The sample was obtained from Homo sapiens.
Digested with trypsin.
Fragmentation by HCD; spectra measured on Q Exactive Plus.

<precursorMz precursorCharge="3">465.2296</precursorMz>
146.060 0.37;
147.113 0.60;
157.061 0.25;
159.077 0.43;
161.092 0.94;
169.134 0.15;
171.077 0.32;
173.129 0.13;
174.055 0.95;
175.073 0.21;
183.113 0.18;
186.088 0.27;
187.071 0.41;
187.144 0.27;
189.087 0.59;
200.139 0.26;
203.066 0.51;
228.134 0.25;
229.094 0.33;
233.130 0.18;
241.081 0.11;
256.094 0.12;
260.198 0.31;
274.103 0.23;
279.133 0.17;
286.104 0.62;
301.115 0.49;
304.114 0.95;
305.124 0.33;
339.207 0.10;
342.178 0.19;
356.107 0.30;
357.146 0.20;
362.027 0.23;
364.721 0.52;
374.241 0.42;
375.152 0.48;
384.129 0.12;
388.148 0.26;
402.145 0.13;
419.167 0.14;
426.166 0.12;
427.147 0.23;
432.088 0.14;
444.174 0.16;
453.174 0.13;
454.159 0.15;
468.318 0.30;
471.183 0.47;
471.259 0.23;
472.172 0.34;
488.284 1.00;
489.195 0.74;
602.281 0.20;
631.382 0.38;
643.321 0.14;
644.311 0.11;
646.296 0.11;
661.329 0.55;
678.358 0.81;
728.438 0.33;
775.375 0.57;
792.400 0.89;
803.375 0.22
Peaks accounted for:
147.11 y1 +K
260.20 y2 +L
374.24 y3 +N
488.28 y4 +N
678.36 y5 +W[+3.9949]
792.40 y6 +N
189.09 b2 +TS
304.11 b3 +D
375.15 b4 +A
489.20 b5 +N
602.28 b6 +I
471.26 y4-NH3
661.33 y5-NH3
775.38 y6-NH3
171.08 b2-H2O
286.10 b3-H2O
471.18 b5-H2O
472.17 b5-NH3
161.09 a2
159.08 internal DA-CO
175.07 internal SD-CO
186.09 internal AN
187.07 internal DA
200.14 internal NI-CO
203.07 internal SD
228.13 internal NI
229.09 internal NN
256.09 internal SDA-H2O
274.10 internal SDA
301.12 internal DAN
305.12 internal NW[+3.9949]
342.18 internal NIN
388.15 internal SDAN
419.17 internal NW[+3.9949]N
ID: TSDANINW[+3.9949]NNLK - fairly confident
PTMs: oxidation to kynurenine on W8
Molecular formula: C58H92N18O22
Calculated mass: 1392.6634 Da
Precursor mass error: +2.6 ppm
Intensity explained: 69%
Backbone bonds with an ion: 10 of 11
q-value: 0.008
Taxon: Bos taurus
Measured neutral mass: 1392.667 Da